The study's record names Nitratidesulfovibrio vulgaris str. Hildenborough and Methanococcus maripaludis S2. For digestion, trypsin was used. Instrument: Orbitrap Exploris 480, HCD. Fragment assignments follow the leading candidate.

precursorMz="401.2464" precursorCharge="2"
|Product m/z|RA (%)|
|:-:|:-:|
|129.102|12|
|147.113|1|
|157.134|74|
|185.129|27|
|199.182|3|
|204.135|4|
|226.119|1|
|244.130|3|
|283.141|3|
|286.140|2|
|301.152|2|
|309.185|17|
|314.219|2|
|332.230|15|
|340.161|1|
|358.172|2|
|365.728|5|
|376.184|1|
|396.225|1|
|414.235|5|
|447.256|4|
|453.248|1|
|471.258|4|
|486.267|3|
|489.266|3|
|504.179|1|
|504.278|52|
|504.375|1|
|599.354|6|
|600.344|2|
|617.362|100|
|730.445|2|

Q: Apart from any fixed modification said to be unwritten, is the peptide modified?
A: No, none.

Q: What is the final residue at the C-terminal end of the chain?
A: The residue is lysine (K).

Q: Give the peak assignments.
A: 147.11: y1+ +K; 204.14: y2+ +G; 332.23: y3+ +K; 447.26: y4+ +D; 504.28: y5+ +G; 617.36: y6+ +I; 309.19: y6++; 730.45: y7+ +I; 365.73: y7++; 185.13: b2+ +AI; 129.10: y1-H2O+; 314.22: y3-H2O+; 486.27: y5-H2O+; 244.13: y5-NH3++; 599.35: y6-H2O+; 157.13: a2+; 286.14: int. IGD; 301.15: int. GDK; 358.17: int. GDKG; 414.24: int. IGDK

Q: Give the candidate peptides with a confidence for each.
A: AIIGDKGK [0.99]